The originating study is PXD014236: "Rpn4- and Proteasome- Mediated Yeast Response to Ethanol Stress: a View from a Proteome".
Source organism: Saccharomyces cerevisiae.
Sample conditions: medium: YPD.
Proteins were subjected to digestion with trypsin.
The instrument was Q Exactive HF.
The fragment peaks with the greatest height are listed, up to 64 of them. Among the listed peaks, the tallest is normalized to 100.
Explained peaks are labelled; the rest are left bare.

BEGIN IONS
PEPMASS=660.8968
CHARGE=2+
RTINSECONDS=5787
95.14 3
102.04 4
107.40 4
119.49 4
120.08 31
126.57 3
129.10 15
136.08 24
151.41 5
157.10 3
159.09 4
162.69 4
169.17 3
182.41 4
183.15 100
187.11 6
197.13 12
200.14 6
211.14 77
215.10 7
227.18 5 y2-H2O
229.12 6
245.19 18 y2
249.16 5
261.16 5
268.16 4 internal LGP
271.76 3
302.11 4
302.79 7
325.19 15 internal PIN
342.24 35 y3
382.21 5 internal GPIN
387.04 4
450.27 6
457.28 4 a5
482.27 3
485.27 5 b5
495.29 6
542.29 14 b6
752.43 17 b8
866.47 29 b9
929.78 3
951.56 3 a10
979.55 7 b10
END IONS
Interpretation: KEGGLGPINIPLL
How sure: 99%
Modified residues: none
Elemental formula: C61H105N15O17
Error: -1.7 ppm
Explained intensity: 30%
Species: Saccharomyces cerevisiae
Observed mass: 1319.779 Da
Cleavage: one end was not made by the enzyme